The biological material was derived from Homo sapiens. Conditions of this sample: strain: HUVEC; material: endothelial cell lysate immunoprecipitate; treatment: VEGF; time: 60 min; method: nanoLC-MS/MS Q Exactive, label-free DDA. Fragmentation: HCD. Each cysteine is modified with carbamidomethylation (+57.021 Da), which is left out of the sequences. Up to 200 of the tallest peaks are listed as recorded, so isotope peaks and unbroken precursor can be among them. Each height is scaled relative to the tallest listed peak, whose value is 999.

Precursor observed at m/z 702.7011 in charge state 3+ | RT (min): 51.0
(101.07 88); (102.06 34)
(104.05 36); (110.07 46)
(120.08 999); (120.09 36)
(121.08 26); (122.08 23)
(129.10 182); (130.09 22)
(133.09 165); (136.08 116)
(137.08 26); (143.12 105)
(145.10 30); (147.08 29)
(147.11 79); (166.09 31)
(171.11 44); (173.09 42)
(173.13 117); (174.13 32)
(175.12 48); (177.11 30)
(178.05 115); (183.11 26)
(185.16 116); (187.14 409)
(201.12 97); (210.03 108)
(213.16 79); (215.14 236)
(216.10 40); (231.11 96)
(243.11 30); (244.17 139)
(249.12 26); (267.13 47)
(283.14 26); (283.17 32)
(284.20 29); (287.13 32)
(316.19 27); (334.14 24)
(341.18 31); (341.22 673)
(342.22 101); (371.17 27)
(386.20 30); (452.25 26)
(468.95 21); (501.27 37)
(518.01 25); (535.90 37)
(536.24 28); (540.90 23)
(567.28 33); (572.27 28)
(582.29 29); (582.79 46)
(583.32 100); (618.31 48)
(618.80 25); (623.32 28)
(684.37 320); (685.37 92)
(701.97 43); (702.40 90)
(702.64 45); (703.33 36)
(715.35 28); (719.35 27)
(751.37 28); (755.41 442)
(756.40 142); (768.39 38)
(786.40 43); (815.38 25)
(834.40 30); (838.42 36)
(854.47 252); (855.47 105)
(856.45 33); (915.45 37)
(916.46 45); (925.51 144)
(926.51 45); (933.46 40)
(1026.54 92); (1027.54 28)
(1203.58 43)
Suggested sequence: TLTNAVDAFFTAVATNQPPK [0.99]
PTMs: none
Molecular formula: C95H148N24O30
Monoisotopic mass: 2105.0793 Da
Precursor error: +1.0 ppm
Matched intensity: 65%
Cleavages seen: 14 of 19
Measured neutral mass: 2105.081 Da
Order taken from the database: T1-L2, N4-A5, V6-A8, N16-Q17
Fragment annotation: 147.11 [y1]; 244.17 [y2]; 341.22 [y3]; 171.11 [y3^2]; 583.32 [y5]; 684.37 [y6]; 755.41 [y7]; 854.47 [y8]; 925.51 [y9]; 1026.54 [y10]; 215.14 [b2]; 316.19 [b3]; 501.27 [b5]; 786.40 [b8]; 933.46 [b9]; 129.10 [y1-H2O]; 130.09 [y1-NH3]; 452.25 [y4-NH3]; 768.39 [b8-H2O]; 915.45 [b9-H2O]; 187.14 [a2]; 145.10 [int. TA-CO]; 173.09 [int. TA]; 216.10 [int. TN]; 231.11 [int. FT-H2O]; 243.11 [int. NQ]; 249.12 [int. FT]; 287.13 [int. TNA]; 386.20 [int. TNAV]; 101.07 [Imm-Q]; 120.08 [Imm-F]; 121.08 [Imm-F 13C]; 342.22 [y3 13C]; 756.40 [y7 13C]; 1027.54 [y10 13C]